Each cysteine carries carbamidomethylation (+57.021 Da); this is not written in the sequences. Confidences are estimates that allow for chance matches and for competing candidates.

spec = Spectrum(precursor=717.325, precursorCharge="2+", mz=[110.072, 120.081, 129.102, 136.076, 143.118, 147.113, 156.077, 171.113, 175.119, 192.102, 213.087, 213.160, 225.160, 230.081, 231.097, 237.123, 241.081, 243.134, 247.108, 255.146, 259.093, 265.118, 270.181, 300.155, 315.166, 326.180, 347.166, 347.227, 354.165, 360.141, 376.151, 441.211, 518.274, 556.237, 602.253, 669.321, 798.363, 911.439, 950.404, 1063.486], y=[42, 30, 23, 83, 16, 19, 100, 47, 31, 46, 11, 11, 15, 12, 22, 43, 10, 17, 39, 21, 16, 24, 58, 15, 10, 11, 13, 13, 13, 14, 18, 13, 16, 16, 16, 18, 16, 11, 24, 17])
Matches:
1. YTEELELDDAVH (0.99)
Modifications: none
Elemental formula: C62H92N14O25
Matched intensity: 61%
Backbone bonds with an ion: 9 of 11
Observed mass: 1432.635 Da
Termini: one end was not made by the enzyme
Residues the ladder does not order: Y1-T2
Fragment annotation:
y1 156.077
y2 255.146
y3 326.180
y4 441.211
y5 556.237
y6 669.321
y7 798.363
y8 911.439
b2 265.118
b2-H2O 247.108
b3-H2O 376.151
a2 237.123
int AV-CO 143.118
int AV 171.113
int TE-H2O 213.087
int TE 231.097
int EE-H2O 241.081
int EL 243.134
int EE 259.093
int TEE 360.141
imm(H) 110.072
imm(Y) 136.076

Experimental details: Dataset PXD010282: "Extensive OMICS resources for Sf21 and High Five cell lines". Species in the dataset: Spodoptera frugiperda and Trichoplusia ni. The sample: strain: Sf21; material: cells; extract: tryptic peptides, high pH reversed-phase prefractionated; method: MaxQuant Andromeda peak list, HCD FTMS. The digestion used trypsin. The software merged each recognised isotope cluster into one peak at charge 1.